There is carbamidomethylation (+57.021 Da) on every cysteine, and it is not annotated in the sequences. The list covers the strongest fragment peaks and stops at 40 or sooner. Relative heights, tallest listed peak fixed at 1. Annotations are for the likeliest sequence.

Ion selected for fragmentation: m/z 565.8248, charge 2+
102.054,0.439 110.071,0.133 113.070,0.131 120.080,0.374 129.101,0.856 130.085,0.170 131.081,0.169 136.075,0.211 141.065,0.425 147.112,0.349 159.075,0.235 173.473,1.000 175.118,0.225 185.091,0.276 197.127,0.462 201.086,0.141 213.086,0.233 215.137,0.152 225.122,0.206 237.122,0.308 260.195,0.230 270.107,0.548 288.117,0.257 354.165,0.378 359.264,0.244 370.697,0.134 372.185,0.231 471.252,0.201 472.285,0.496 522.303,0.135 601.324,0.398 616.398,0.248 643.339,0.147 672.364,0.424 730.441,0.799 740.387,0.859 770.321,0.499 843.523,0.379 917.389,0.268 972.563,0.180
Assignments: 147.112 is y1+ +K, 260.195 is y2+ +I, 359.264 is y3+ +V, 616.398 is y6+ +SAV, 730.441 is y7+ +N, 843.523 is y8+ +I, 972.563 is y9+ +E, 159.075 is b2+ +GT, 288.117 is b3+ +E, 129.101 is y1-H2O+, 130.085 is y1-NH3+, 141.065 is b2-H2O+, 270.107 is b3-H2O+, 131.081 is a2+, 372.185 is int. NSAV, 102.054 is imm. E
Possible identities:
1) GTEINSAVVIK (0.99)
Mods: none; Formula: C49H87N13O17; Monoisotopic mass: 1129.6343 Da; Mass error: +0.7 ppm; Share of listed intensity explained: 43%; Cleavages seen: 7 of 10; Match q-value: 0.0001; Taxon: Labeo rohita; Residues whose order the peaks leave open: G1-T2, S6-V8

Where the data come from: Sample origin: Labeo rohita. SDS lysis, FASP trypsin digestion, C18 tip cleanup; 1 ug peptides on Easy-nLC 1200 with Orbitrap Fusion, 120 min gradient, DDA, label-free quantification. Recorded for this sample: material: intestine tissue; treatment: vehicle (PBS injection); time: 48 hours post infection. The protease here was trypsin. Mass spectrometer: Orbitrap Fusion. Fragmentation method: HCD.